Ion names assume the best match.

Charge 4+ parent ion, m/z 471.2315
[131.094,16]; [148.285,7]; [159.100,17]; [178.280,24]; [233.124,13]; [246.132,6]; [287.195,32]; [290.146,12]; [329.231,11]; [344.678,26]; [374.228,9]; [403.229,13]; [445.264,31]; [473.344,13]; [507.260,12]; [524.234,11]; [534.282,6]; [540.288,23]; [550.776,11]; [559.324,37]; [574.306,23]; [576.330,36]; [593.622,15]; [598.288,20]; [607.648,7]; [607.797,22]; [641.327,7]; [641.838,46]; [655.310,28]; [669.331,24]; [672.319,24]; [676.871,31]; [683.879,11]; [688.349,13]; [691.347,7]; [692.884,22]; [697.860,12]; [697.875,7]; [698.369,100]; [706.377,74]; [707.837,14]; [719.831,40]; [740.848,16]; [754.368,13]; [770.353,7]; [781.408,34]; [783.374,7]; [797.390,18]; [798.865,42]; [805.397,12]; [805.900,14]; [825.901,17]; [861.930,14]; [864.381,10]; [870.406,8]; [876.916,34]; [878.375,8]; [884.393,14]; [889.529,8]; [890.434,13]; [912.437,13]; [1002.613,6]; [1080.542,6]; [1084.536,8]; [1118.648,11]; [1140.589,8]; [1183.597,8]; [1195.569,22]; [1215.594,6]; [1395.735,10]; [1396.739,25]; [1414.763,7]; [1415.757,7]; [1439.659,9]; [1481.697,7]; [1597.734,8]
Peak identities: c15++ at 798.865; c13++ at 719.831; c16++ at 876.916; z2 at 287.195; z4 at 445.264; c12++ at 655.310; z6++ at 344.678; c6 at 669.331; z12++ at 672.319; z5 at 574.306; c5 at 540.288; c11 at 1195.569; z11++ at 607.797; c11++ at 598.288; z14++ at 797.390; z15++ at 825.901; z13++ at 740.848; z1 at 131.094; z16+++ at 593.622; c2 at 233.124; z6 at 688.349; c4 at 403.229; c3 at 290.146; z9++ at 507.260; z10++ at 550.776; c8 at 870.406; c14++ at 770.353; z13+H at 1481.697; c7 at 783.374; c10 at 1080.542; z11+H at 1215.594
First choice: SQGLHENSIPDNETGRK 99%
Modifications: none | Chemical formula: C76H124N26O30 | Matched intensity: 43% | Bonds covered: 15 of 16

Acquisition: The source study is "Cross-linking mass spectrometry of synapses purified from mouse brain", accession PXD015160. Source species: Mus musculus. Conditions of this sample: material: hippocampal synaptosomes; treatment: DSSO cross-linking. The sample was digested using trypsin. Acquisition details: instrument LTQ Orbitrap, fragmentation ETD.